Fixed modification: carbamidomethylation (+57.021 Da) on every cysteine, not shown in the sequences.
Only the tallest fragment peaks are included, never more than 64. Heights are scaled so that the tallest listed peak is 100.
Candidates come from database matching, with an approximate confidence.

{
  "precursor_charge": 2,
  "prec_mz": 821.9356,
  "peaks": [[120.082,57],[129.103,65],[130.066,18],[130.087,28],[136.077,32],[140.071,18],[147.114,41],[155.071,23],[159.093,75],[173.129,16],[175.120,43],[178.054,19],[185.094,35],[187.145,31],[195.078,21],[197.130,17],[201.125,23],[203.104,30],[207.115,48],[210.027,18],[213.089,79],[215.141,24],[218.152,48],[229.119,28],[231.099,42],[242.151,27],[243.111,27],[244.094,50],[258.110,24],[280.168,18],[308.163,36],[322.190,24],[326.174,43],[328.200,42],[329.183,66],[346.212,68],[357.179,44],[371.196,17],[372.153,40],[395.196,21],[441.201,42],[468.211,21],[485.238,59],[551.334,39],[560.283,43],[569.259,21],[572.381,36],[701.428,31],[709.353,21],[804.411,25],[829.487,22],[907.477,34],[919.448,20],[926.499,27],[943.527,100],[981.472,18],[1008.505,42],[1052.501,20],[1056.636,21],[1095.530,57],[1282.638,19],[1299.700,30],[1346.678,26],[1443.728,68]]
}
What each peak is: y1-H2O at 129.103 | y1-NH3 at 130.087 | y1 at 147.114 | y2-NH3 at 201.125 | a2 at 203.104 | b2-H2O at 213.089 | y2 at 218.152 | b2 at 231.099 | b3-H2O at 326.174 | y3-H2O at 328.200 | y3-NH3 at 329.183 | y3 at 346.212 | int. LDQ at 357.179 | int. QEL at 371.196 | int. NQE at 372.153 | b4-H2O at 441.201 | int. INQE at 485.238 | b5-H2O at 569.259 | y5 at 572.381 | y6 at 701.428 | y7 at 829.487 | y8-NH3 at 926.499 | y8 at 943.527 | y11 at 1299.700
Sequence: ETLDQINQELIQAK
Reliability: high, 99%
Monoisotopic mass: 1641.8574 Da | Precursor mass error: -0.4 ppm | Share of listed intensity explained: 46% | Bonds covered: 9 of 13 | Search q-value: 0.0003 | Source protein: E3 ubiquitin-protein ligase RNF213 (RNF213, Q63HN8) | Protein positions: 1391-1404 | Residues whose order the peaks leave open: E1-T2, D4-I6

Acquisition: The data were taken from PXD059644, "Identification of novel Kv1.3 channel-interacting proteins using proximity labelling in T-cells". The sample was obtained from Homo sapiens. Proximity-labelling proteomics to find proteins interacting with the Kv1.3 potassium channel in Jurkat T cells. TurboID was fused to the N or C terminus of Kv1.3, or to a C-terminal fusion lacking the PDZ-binding motif, and stably expressed. Biotinylated proteins (streptavidin pull-down) and whole-cell proteomes were compared with untransduced control cells (n=3 per group). The sample: strain: Jurkat clone E6-1; material: cells; medium: RPMI-1640 with 10% FBS. The proteins underwent trypsin digestion. Analysis was carried out on Q Exactive. Fragments with a clear isotope pattern were recalculated as singly charged ions.